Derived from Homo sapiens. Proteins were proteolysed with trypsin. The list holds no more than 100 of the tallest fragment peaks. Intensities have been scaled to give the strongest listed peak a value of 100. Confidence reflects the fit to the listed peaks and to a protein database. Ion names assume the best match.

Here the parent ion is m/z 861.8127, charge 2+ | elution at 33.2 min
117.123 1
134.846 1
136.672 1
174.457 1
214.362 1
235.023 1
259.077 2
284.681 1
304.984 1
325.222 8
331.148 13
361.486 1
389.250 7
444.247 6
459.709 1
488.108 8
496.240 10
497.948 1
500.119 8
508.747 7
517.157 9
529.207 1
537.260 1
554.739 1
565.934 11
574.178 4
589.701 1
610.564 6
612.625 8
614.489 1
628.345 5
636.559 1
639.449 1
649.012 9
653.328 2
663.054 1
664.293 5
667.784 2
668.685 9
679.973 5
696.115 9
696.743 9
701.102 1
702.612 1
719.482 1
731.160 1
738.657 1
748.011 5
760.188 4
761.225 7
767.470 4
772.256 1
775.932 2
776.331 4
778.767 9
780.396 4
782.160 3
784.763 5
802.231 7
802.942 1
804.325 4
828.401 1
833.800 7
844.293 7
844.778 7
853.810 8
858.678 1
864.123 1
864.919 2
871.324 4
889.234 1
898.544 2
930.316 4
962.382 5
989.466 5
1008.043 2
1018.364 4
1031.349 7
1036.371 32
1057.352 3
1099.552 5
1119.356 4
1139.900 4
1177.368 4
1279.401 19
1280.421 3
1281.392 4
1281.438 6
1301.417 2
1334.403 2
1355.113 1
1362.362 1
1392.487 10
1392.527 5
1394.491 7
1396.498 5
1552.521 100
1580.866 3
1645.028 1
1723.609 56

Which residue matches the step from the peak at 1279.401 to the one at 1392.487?
The spacing comes out at 113.086. That corresponds to leucine or isoleucine (L/I), residue mass 113.084.

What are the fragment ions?
664.293: y5
1036.371: y7
1279.401: y8
1392.487: y9
696.743: y9 2+
1552.521: y10
331.148: b3
1334.403: b9
1018.364: y7-H2O
488.108: int Y[Phospho]ED
517.157: int C[Carbamidomethyl]LY[Phospho]
760.188: int C[Carbamidomethyl]LY[Phospho]Y[Phospho]

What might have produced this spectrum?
{"GLC[Carbamidomethyl]LY[Phospho]Y[Phospho]EDC[Carbamidomethyl]IEK": "99%"}

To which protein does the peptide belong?
DnaJ homolog subfamily C member 7 (DNAJC7, Q99615), residues 217 to 228.